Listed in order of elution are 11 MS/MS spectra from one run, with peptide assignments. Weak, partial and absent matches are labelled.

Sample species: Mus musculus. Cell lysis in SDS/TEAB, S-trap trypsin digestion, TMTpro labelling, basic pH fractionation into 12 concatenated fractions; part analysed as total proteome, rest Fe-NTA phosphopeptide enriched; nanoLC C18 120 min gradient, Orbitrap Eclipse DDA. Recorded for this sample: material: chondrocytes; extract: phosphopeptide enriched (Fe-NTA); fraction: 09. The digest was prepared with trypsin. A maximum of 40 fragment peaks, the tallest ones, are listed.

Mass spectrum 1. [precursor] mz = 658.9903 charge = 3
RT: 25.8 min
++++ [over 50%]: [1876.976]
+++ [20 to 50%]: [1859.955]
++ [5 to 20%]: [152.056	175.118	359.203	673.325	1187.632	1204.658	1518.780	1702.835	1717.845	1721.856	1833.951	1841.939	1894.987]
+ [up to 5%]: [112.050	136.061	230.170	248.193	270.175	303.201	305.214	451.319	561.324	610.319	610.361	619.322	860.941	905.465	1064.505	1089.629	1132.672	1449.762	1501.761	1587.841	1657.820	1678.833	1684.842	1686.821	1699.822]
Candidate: [TMTpro]-RRLETEDTSGS[Phospho]PSR
Confidence: 85%
Lower-ranked matches: nothing close
Mods: a TMTpro tag on the N-terminus and phosphorylation on S11; Calculated monoisotopic mass: 1973.9492 Da; Mass error: -0.1 ppm; Matched intensity: 22%; From protein: Lamin-B2 (Lmnb2, P21619)
Assigned peaks: 175.118 is y1 +R, 359.203 is y3 +PS, 1089.629 is b6, 1204.658 is b7 +D, 1449.762 is b10 +TSG, 673.325 is y7-H3PO4, 1187.632 is b7-NH3, 1518.780 is b11-H3PO4, 305.214 is cleaved tag

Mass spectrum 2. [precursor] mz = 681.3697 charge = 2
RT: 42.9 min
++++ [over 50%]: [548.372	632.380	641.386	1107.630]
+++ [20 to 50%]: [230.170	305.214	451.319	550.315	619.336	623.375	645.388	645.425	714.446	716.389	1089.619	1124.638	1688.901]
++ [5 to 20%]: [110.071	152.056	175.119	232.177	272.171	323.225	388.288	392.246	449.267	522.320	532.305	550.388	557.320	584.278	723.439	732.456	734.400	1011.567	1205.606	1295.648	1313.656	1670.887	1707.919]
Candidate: [TMTpro]-SGTPS[Phospho]PK[TMTpro]
Confidence: 95%
Lower-ranked matches: nothing close
Mods: a TMTpro tag on the N-terminus, phosphorylation on S5 and a TMTpro tag on K7; Calculated monoisotopic mass: 1360.7249 Da; Mass error: -0.0 ppm; Matched intensity: 39%; From protein: FSD1-like protein (Fsd1l, Q8BYN5)
Assigned peaks: 451.319 is y1 +K[TMTpro], 548.372 is y2 +P, 392.246 is b1 +[TMTpro]-S, 449.267 is b2 +G, 550.315 is b3 +T, 714.446 is y4-H3PO4, 532.305 is b3-H2O, 716.389 is b5-H3PO4, 522.320 is a3, 632.380 is precursor-H3PO4++, 305.214 is cleaved tag

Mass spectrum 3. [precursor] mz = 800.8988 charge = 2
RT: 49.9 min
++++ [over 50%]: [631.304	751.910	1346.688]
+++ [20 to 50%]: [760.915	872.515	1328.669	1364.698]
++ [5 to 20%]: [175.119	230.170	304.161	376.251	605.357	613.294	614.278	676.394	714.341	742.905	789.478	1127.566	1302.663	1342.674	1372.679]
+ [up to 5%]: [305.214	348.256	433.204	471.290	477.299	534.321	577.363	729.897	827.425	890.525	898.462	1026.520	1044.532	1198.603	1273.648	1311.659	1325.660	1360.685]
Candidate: [TMTpro]-ATGAALT[Phospho]PTEER
Confidence: 98%
Lower-ranked matches: nothing close
Mods: a TMTpro tag on the N-terminus and phosphorylation on T7; Calculated monoisotopic mass: 1599.7830 Da; Mass error: +0.0 ppm; Matched intensity: 53%; From protein: Unconventional myosin-IXb (Myo9b, Q9QY06)
Assigned peaks: 175.119 is y1 +R, 304.161 is y2 +E, 433.204 is y3 +E, 631.304 is y5 +PT, 376.251 is b1 +[TMTpro]-A, 477.299 is b2 +T, 534.321 is b3 +G, 605.357 is b4 +A, 676.394 is b5 +A, 789.478 is b6 +L, 613.294 is y5-H2O, 614.278 is y5-NH3, 714.341 is y6-H3PO4, 827.425 is y7-H3PO4, 898.462 is y8-H3PO4, 1026.520 is y10-H3PO4, 1127.566 is y11-H3PO4, 872.515 is b7-H3PO4, 348.256 is a1, 577.363 is a4, 751.910 is precursor-H3PO4++, 305.214 is cleaved tag

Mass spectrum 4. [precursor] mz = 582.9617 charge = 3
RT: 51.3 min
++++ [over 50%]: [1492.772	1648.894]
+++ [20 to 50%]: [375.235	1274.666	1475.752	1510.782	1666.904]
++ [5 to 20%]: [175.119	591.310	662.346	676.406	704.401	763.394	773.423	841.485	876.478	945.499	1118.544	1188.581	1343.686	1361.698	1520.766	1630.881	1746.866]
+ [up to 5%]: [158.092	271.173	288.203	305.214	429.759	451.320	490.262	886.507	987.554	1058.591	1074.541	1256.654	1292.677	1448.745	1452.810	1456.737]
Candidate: [TMTpro]-RNES[Phospho]LTATDSLR
Confidence: 99%
Lower-ranked matches: nothing close
Mods: a TMTpro tag on the N-terminus and phosphorylation on S4; Calculated monoisotopic mass: 1745.8634 Da; Mass error: -0.1 ppm; Matched intensity: 38%; From protein: SH3 and PX domain-containing protein 2A (Sh3pxd2a, O89032)
Assigned peaks: 175.119 is y1 +R, 288.203 is y2 +L, 375.235 is y3 +S, 490.262 is y4 +D, 591.310 is y5 +T, 662.346 is y6 +A, 763.394 is y7 +T, 876.478 is y8 +L, 704.401 is b3 +[TMTpro]-RNE, 158.092 is y1-NH3, 945.499 is y9-H3PO4, 1074.541 is y10-H3PO4, 1188.581 is y11-H3PO4, 773.423 is b4-H3PO4, 886.507 is b5-H3PO4, 987.554 is b6-H3PO4, 1058.591 is b7-H3PO4, 1274.666 is b9-H3PO4, 1361.698 is b10-H3PO4, 676.406 is a3, 1746.866 is precursor, 305.214 is cleaved tag

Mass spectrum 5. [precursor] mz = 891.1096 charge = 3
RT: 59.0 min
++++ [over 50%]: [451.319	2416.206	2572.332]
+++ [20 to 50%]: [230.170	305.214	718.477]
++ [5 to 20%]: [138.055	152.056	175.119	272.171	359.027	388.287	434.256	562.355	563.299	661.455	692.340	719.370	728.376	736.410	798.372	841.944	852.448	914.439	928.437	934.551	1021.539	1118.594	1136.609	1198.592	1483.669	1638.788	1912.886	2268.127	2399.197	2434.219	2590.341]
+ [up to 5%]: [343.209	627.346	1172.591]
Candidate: [TMTpro]-EEEK[TMTpro]ES[Phospho]DSDSEGPIK[TMTpro]
Confidence: 70%
Lower-ranked matches: [TMTpro]-EEEK[TMTpro]ESDS[Phospho]DSEGPIK[TMTpro], 25%
The site of the modification is ambiguous.
From protein: Phosphatase and actin regulator 4 (Phactr4, Q501J7)
Assigned peaks (first sequence): 451.319 is y1 +K[TMTpro], 661.455 is y3 +PI, 718.477 is y4 +G, 934.551 is y6 +SE, 1136.609 is y8 +SD, 434.256 is b1 +[TMTpro]-E, 563.299 is b2 +E, 692.340 is b3 +E, 627.346 is b5++ +K[TMTpro]E, 1118.594 is y8-H2O, 719.370 is b7-H3PO4++, 928.437 is b11-H3PO4++, 1912.886 is b12-H3PO4, 305.214 is cleaved tag

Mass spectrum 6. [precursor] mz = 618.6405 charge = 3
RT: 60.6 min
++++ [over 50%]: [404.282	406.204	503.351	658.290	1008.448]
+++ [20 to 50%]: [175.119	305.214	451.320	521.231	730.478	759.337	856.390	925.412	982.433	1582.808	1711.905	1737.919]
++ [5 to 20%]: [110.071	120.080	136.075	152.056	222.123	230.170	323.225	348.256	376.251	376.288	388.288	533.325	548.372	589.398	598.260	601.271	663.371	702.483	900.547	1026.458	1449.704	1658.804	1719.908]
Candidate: [TMTpro]-VVNITS[Phospho]PTHDGSSR
Confidence: 98%
Lower-ranked matches: nothing close
Mods: a TMTpro tag on the N-terminus and phosphorylation on S6; Calculated monoisotopic mass: 1852.9005 Da; Mass error: -0.4 ppm; Matched intensity: 54%; From protein: ETS-related transcription factor Elf-2 (Elf2, Q9JHC9)
Assigned peaks: 175.119 is y1 +R, 406.204 is y4 +GSS, 521.231 is y5 +D, 658.290 is y6 +H, 759.337 is y7 +T, 856.390 is y8 +P, 404.282 is b1 +[TMTpro]-V, 503.351 is b2 +V, 730.478 is b4 +NI, 925.412 is y9-H3PO4, 1026.458 is y10-H3PO4, 900.547 is b6-H3PO4, 376.288 is a1, 589.398 is a3, 702.483 is a4, 110.071 is imm H, 305.214 is cleaved tag

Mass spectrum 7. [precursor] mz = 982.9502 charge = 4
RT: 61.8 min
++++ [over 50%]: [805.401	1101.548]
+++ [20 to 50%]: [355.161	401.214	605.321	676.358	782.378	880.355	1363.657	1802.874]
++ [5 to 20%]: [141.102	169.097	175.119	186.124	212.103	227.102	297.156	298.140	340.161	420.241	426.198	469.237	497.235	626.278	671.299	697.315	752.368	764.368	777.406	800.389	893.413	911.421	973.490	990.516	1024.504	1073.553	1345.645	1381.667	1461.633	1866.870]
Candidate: [TMTpro]-DGQAEPAQPEQAAEAPAESSAQPNQLEPGASS[Phospho]PER
Confidence: 75%
Lower-ranked matches: [TMTpro]-DGQAEPAQPEQAAEAPAESSAQPNQLEPGAS[Phospho]SPER, 15%
The site of the modification is ambiguous.
From protein: Zinc finger and BTB domain-containing protein 20 (Zbtb20, Q8K0L9)
Assigned peaks (first sequence): 175.119 is y1 +R, 401.214 is y3 +PE, 880.355 is y8, 1461.633 is y13, 420.241 is b1 +[TMTpro]-D, 605.321 is b3 +GQ, 676.358 is b4 +A, 805.401 is b5 +E, 973.490 is b7 +PA, 1101.548 is b8 +Q, 782.378 is y8-H3PO4, 911.421 is y9-H3PO4, 1024.504 is y10-H3PO4, 1363.657 is y13-H3PO4, 777.406 is a5, 1073.553 is a8, 141.102 is internal PA-CO, 169.097 is internal PA, 212.103 is internal PN, 227.102 is internal EP, 297.156 is internal PAQ, 298.140 is internal AEP, 340.161 is internal QPN, 355.161 is internal QPE, 426.198 is internal QAEP, 497.235 is internal PEQAA, 626.278 is internal PEQAAE

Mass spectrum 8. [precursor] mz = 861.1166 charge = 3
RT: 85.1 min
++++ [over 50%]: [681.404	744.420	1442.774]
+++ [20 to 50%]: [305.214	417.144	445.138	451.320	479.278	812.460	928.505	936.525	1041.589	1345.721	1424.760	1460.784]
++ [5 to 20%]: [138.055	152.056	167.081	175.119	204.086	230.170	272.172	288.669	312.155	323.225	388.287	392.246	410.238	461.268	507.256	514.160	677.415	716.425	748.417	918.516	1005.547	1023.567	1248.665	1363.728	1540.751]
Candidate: [TMTpro]-SSPPAPSLPPGSVS[Phospho]PGTPQALPR
Confidence: 90%
Lower-ranked matches: nothing close
Mods: a TMTpro tag on the N-terminus and phosphorylation on S14; Calculated monoisotopic mass: 2580.3274 Da; Mass error: +0.2 ppm; Matched intensity: 63%; From protein: SH3 domain-binding protein 1 (Sh3bp1, P55194)
Assigned peaks: 175.119 is y1 +R, 272.172 is y2 +P, 681.404 is y6, 936.525 is y9 +PGT, 1540.751 is y15, 392.246 is b1 +[TMTpro]-S, 479.278 is b2 +S, 744.420 is b5 +PPA, 928.505 is b7 +PS, 1041.589 is b8 +L, 918.516 is y9-H2O, 1005.547 is y10-H3PO4, 1248.665 is y13-H3PO4, 1345.721 is y14-H3PO4, 1442.774 is y15-H3PO4, 461.268 is b2-H2O, 716.425 is a5, 410.238 is internal PQAL, 305.214 is cleaved tag

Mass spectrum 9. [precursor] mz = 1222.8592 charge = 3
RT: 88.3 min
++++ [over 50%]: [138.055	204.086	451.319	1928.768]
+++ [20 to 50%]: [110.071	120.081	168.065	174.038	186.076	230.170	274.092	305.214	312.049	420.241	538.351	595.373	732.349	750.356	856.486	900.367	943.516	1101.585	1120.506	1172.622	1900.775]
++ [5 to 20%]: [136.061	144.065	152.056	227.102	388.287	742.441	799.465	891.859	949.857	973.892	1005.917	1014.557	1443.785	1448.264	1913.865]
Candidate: [TMTpro]-DSQDTS[Phospho]AEQSDHDDEVAS[Phospho]LASASGGFGSK[TMTpro]
Confidence: 30%
Lower-ranked matches: [TMTpro]-DSQDT[Phospho]SAEQSDHDDEVAS[Phospho]LASASGGFGSK[TMTpro], 30%; [TMTpro]-DSQDTS[Phospho]AEQS[Phospho]DHDDEVASLASASGGFGSK[TMTpro], 10%; [TMTpro]-DSQDT[Phospho]SAEQS[Phospho]DHDDEVASLASASGGFGSK[TMTpro], 10%
The site of the modification is ambiguous.
From protein: Enhancer of mRNA-decapping protein 4 (Edc4, Q3UJB9)
Assigned peaks (first sequence): 451.319 is y1 +K[TMTpro], 538.351 is y2 +S, 595.373 is y3 +G, 742.441 is y4 +F, 799.465 is y5 +G, 856.486 is y6 +G, 943.516 is y7 +S, 1014.557 is y8 +A, 1101.585 is y9 +S, 1172.622 is y10 +A, 420.241 is b1 +[TMTpro]-D, 750.356 is b4 +SQD, 732.349 is b4-H2O, 1120.506 is b8-H3PO4, 973.892 is b15-H3PO4++, 110.071 is imm H, 120.081 is imm F, 305.214 is cleaved tag

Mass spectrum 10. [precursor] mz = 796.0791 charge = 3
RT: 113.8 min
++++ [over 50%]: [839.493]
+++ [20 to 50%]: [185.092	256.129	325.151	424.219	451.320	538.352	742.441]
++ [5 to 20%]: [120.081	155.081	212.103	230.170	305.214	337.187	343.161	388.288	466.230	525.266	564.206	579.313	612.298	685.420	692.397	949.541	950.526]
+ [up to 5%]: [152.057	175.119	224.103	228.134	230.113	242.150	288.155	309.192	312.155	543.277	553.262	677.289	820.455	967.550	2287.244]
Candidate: [Acetyl]-AAASVTS[Phospho]PGSLELLQPGFSK[TMTpro]
Confidence: 75%
Lower-ranked matches: [Acetyl]-AAASVTSPGS[Phospho]LELLQPGFSK[TMTpro], 20%
The site of the modification is ambiguous.
From protein: TNF receptor-associated factor 2 (Traf2, P39429)
Assigned peaks (first sequence): 451.320 is y1 +K[TMTpro], 538.352 is y2 +S, 685.420 is y3 +F, 742.441 is y4 +G, 839.493 is y5 +P, 967.550 is y6 +Q, 185.092 is b2 +[Acetyl]-AA, 256.129 is b3 +A, 343.161 is b4 +S, 543.277 is b6 +VT, 949.541 is y6-H2O, 950.526 is y6-NH3, 325.151 is b4-H2O, 424.219 is b5-H2O, 525.266 is b6-H2O, 612.298 is b7-H3PO4, 228.134 is a3, 155.081 is internal PG, 212.103 is internal AAS-H2O, 230.113 is internal AAS, 242.150 is internal LQ, 288.155 is internal SVT, 120.081 is imm F, 305.214 is cleaved tag

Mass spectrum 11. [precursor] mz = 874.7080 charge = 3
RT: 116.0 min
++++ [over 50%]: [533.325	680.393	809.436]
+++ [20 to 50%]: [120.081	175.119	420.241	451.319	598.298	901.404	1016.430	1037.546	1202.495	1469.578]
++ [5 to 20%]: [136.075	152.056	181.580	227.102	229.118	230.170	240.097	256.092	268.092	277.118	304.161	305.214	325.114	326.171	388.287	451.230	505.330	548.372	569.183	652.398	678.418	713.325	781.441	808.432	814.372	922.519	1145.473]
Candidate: [TMTpro]-DLFELDSS[Phospho]EGEDSTDFFER
Confidence: 60%
Lower-ranked matches: [TMTpro]-DLFELDS[Phospho]SEGEDSTDFFER, 40%
The site of the modification is ambiguous.
From protein: Nucleolar complex protein 2 homolog (Noc2l, Q9WV70)
Assigned peaks (first sequence): 175.119 is y1 +R, 304.161 is y2 +E, 451.230 is y3 +F, 598.298 is y4 +F, 713.325 is y5 +D, 814.372 is y6 +T, 901.404 is y7 +S, 1016.430 is y8 +D, 1145.473 is y9 +E, 1202.495 is y10 +G, 420.241 is b1 +[TMTpro]-D, 533.325 is b2 +L, 680.393 is b3 +F, 809.436 is b4 +E, 922.519 is b5 +L, 1037.546 is b6 +D, 505.330 is a2, 652.398 is a3, 781.441 is a4, 229.118 is internal LD, 277.118 is internal FE, 120.081 is imm F, 305.214 is cleaved tag